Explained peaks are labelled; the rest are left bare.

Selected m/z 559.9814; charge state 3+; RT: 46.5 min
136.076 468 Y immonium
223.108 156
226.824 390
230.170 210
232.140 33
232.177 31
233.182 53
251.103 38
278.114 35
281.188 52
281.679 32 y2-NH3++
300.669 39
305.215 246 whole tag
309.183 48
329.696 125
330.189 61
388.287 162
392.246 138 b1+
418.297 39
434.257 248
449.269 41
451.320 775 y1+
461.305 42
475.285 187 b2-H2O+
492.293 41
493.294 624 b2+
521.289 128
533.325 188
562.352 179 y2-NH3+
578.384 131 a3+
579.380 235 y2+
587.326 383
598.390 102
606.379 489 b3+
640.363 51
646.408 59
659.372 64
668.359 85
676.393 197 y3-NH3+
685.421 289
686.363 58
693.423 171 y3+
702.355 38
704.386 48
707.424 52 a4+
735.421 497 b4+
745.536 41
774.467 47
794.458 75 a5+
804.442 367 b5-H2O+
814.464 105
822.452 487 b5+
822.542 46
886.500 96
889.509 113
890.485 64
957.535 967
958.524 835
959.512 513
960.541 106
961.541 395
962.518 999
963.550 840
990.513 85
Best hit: [+304.2071]-STIESYNQK[+304.2071] (confidence 99%)
Modified residues: a TMTpro tag on the N-terminus and a TMTpro tag on K9
Elemental formula: C61[13C]14H122N14[15N]4O24
Monoisotopic mass: 1676.9230 Da
Explained intensity: 38%
Probably mixed in: [+304.2071]-LDLQNGR (2+, m/z 560.33): 232.140 y2+ | 533.325 b2+ | 587.326 y5+ | 646.408 b3+ | 702.355 y6+ | 774.467 b4+

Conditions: The sample was taken from Bdellovibrio bacteriovorus HD100. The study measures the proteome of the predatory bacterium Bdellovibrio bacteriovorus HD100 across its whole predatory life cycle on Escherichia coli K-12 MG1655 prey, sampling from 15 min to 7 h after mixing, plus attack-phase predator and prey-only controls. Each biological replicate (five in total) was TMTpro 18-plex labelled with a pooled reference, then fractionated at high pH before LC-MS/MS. Sample conditions: strain: HD100 and K-12 MG1655; material: cell pellet; genotype: wild type; medium: Ca/HEPES buffer. Digestion: trypsin. What were the spectra measured on? Orbitrap Fusion Lumos.